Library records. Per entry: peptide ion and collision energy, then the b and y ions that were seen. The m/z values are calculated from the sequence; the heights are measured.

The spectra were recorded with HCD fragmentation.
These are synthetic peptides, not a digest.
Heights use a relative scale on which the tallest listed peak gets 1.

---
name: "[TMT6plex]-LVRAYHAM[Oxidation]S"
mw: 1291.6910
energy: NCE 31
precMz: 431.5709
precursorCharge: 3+
mzs: [106.050, 253.085, 299.716, 335.234, 343.254, 416.766, 442.323, 485.295, 520.814, 832.524]
intensities: [0.02, 0.04, 0.02, 0.01, 0.02, 0.17, 0.01, 1.00, 0.28, 0.04]
label: ["y1", "y2", "b3++", "b4++", "b1", "b5++", "b2", "b6++", "b7++", "b5"]

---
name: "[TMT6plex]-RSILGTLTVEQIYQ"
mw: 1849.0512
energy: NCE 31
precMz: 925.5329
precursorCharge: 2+
mzs: [147.076, 310.140, 423.224, 485.816, 536.340, 551.282, 585.874, 586.387, 650.395, 699.471, 714.425, 770.967, 852.498, 857.541, 970.625, 1071.672, 1170.741, 1299.783, 1427.842, 1540.926, 1703.989]
intensities: [0.19, 0.25, 0.02, 0.02, 0.07, 0.01, 0.07, 0.04, 0.27, 0.03, 1.00, 0.38, 0.17, 0.01, 0.03, 0.03, 0.04, 0.08, 0.08, 0.06, 0.01]
label: ["y1", "y2", "y3", "b7++", "b8++", "y4", "b9++", "b3", "b10++", "b4", "b11++", "b12++", "b13++", "b6", "b7", "b8", "b9", "b10", "b11", "b12", "b13"]

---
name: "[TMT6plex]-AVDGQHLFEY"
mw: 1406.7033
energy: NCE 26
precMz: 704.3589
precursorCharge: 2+
mzs: [182.081, 301.207, 311.124, 400.276, 419.224, 458.192, 475.766, 515.303, 549.301, 571.276, 572.324, 613.822, 700.383, 708.335, 837.442, 893.415, 950.526, 1097.594]
intensities: [0.01, 0.02, 0.02, 0.01, 1.00, 0.05, 0.83, 0.13, 0.60, 0.02, 0.02, 0.94, 0.48, 0.08, 0.23, 0.04, 0.14, 0.01]
label: ["y1", "b1", "y2", "b2", "b6++", "y3", "b7++", "b3", "b8++", "y4", "b4", "b9++", "b5", "y5", "b6", "y7", "b7", "b8"]

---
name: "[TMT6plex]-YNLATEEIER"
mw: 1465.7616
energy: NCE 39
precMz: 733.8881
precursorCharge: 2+
mzs: [175.119, 304.162, 393.234, 417.246, 507.276, 546.288, 620.361, 675.331, 691.398, 776.378, 792.445, 847.416, 921.488, 960.500, 1050.531, 1074.543, 1163.615, 1292.657]
intensities: [1.00, 0.10, 0.30, 0.29, 0.41, 0.20, 0.25, 0.04, 0.26, 0.07, 0.13, 0.12, 0.18, 0.07, 0.24, 0.15, 0.03, 0.07]
label: ["y1", "y2", "b1", "y3", "b2", "y4", "b3", "y5", "b4", "y6", "b5", "y7", "b6", "y8", "b7", "y9", "b8", "b9"]

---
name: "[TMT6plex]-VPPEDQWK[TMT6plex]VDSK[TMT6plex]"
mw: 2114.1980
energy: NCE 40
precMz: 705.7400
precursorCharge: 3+
mzs: [329.239, 376.276, 426.291, 463.308, 517.834, 578.335, 610.874, 652.387, 674.903, 677.403, 719.908, 732.417, 767.414, 769.443, 796.938, 826.956, 845.464, 870.472, 893.991, 895.472, 1034.661, 1081.552, 1220.740, 1348.799, 1463.826, 1592.868, 1689.921]
intensities: [1.00, 0.13, 0.05, 0.78, 0.10, 0.28, 0.12, 0.02, 0.26, 0.29, 0.02, 0.13, 0.16, 0.01, 0.07, 0.03, 0.41, 0.02, 0.64, 0.03, 0.09, 0.01, 0.05, 0.02, 0.01, 0.01, 0.02]
label: ["b1", "y1", "b2", "y2", "y5++", "y3", "y6++", "b4", "y7++", "y4", "b8++", "y8++", "b5", "b9++", "y9++", "b10++", "y10++", "b11++", "y11++", "b6", "y5", "b7", "y6", "y7", "y8", "y9", "y10"]

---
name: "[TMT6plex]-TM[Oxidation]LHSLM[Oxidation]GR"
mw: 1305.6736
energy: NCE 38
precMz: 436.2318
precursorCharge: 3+
mzs: [175.119, 232.140, 331.218, 358.679, 364.702, 379.176, 408.218, 478.253, 492.260, 579.292, 591.337, 716.351]
intensities: [0.69, 0.25, 0.53, 0.25, 0.31, 0.19, 0.38, 1.00, 0.22, 0.69, 0.56, 0.09]
label: ["y1", "y2", "b1", "y6++", "b4++", "y3", "b5++", "b2", "y4", "y5", "b3", "y6"]

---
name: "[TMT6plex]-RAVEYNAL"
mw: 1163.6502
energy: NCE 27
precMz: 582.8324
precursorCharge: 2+
mzs: [132.102, 203.139, 317.182, 343.213, 386.271, 424.745, 480.245, 481.766, 517.285, 556.377, 685.419, 848.483, 962.526, 1033.563]
intensities: [0.05, 0.11, 0.03, 0.16, 0.03, 0.05, 0.02, 0.53, 1.00, 0.03, 0.05, 0.03, 0.09, 0.03]
label: ["y1", "y2", "y3", "b4++", "b1", "b5++", "y4", "b6++", "b7++", "b3", "b4", "b5", "b6", "b7"]

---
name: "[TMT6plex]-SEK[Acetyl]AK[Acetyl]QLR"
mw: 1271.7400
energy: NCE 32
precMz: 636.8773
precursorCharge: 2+
mzs: [175.119, 288.203, 317.202, 416.262, 429.250, 446.245, 493.279, 549.821, 657.404, 687.387, 827.510, 857.493, 956.552, 985.552, 1098.636]
intensities: [1.00, 0.13, 0.27, 0.11, 0.39, 0.36, 0.16, 0.12, 0.20, 0.40, 0.24, 0.34, 0.14, 0.33, 0.29]
label: ["y1", "y2", "b1", "y3", "b5++", "b2", "b6++", "b7++", "y5", "b4", "y6", "b5", "y7", "b6", "b7"]